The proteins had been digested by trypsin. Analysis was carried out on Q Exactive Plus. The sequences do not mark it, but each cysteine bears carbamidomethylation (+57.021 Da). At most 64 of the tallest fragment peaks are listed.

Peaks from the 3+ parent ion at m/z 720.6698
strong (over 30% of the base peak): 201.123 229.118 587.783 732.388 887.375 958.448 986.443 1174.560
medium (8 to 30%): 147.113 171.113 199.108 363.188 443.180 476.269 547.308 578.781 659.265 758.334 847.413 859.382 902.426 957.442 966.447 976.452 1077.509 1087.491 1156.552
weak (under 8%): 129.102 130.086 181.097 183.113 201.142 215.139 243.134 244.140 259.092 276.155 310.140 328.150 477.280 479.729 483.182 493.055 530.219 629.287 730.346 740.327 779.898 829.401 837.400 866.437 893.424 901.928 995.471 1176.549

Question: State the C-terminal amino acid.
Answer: K (lysine).

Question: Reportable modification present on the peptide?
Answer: Modifications to report: none.

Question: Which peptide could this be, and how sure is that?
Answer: DLEEDREVPTEDGQALSEK
Probability correct: 99%
Other contenders: none

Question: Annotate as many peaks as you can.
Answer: y1-H2O+ = 129.102 | y1-NH3+ = 130.086 | y1+ = 147.113 | int. PT-CO = 171.113 | int. PT-H2O = 181.097 | int. PT = 199.108 | a2+ = 201.123 | int. LE-CO = 215.139 | b2+ = 229.118 | int. LE = 243.134 | int. EE = 259.092 | y2+ = 276.155 | int. PTE-H2O = 310.140 | int. PTE = 328.150 | y3+ = 363.188 | int. PTED = 443.180 | y4+ = 476.269 | y9-H2O++ = 479.729 | int. EEDR = 530.219 | y5+ = 547.308 | y11-H2O++ = 578.781 | y11++ = 587.783 | y7+ = 732.388 | b6-H2O+ = 740.327 | b6+ = 758.334 | y14++ = 779.898 | y8-H2O+ = 829.401 | y15++ = 837.400 | y8+ = 847.413 | a7+ = 859.382 | b7+ = 887.375 | y16++ = 901.928 | y16++ isotope = 902.426 | y17-H2O++ = 957.442 | y9-H2O+ = 958.448 | y17++ = 966.447 | y9+ = 976.452 | b8+ = 986.443 | y10+ = 1077.509 | y11-H2O+ = 1156.552 | y11+ = 1174.560

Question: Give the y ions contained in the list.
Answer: y1, y2, y3, y4, y5, y7, y8, y9, y10, y11, y14, y15, y16 and y17.

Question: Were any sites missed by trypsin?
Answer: 1, C-terminal to R6.

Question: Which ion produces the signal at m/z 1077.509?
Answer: The ion observed at m/z 1077.509 is y10+. It represents the last 10 residues (TEDGQALSEK), charge 1+.